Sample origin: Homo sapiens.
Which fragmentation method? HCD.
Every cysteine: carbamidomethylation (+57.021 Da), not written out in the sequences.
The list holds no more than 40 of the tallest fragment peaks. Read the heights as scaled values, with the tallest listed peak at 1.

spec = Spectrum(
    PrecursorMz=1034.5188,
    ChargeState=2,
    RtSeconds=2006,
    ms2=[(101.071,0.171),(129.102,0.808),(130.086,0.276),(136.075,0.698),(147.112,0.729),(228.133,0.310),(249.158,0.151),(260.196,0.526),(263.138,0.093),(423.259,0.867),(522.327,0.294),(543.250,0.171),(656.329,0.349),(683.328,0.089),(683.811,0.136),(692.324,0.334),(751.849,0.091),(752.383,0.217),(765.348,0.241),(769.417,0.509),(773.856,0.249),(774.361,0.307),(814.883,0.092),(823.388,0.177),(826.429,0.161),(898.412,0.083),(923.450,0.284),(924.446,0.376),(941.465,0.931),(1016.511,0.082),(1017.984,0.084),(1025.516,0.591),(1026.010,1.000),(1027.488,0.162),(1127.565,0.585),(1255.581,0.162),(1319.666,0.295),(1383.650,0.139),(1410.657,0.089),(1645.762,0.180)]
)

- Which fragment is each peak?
  147.112 y1 +K, 260.196 y2 +L, 423.259 y3 +Y, 522.327 y4 +V, 1127.565 y9, 543.250 b4, 656.329 b5 +I, 769.417 b6 +I, 826.429 b7 +G, 941.465 b8 +N[Deamidated], 1255.581 b11 +GEQ, 1383.650 b12 +Q, 692.324 b12 2+, 773.856 b13 2+ +Y, 1645.762 b14 +V, 823.388 b14 2+, 129.102 y1-H2O, 130.086 y1-NH3, 752.383 b6-NH3, 923.450 b8-H2O, 924.446 b8-NH3, 683.328 b12-H2O 2+, 683.811 b12-NH3 2+, 765.348 b13-NH3 2+, 814.883 b14-NH3 2+, 101.071 a1, 1025.516 precursor-H2O 2+, 1026.010 precursor-NH3 2+, 263.138 int(YV), 136.075 imm. Y, 774.361 b13 2+ isotope

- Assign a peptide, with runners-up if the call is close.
  QREEIIGN[Deamidated]GEQQYVYLK
Probability correct: 99%

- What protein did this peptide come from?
  Endoribonuclease LACTB2 (LACTB2, Q53H82), residues 109 to 125.

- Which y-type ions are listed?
  y1, y2, y3, y4 and y9.

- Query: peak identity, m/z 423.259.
  The peak at m/z 423.259 is y3: the last 3 residues (YLK), charge 1+.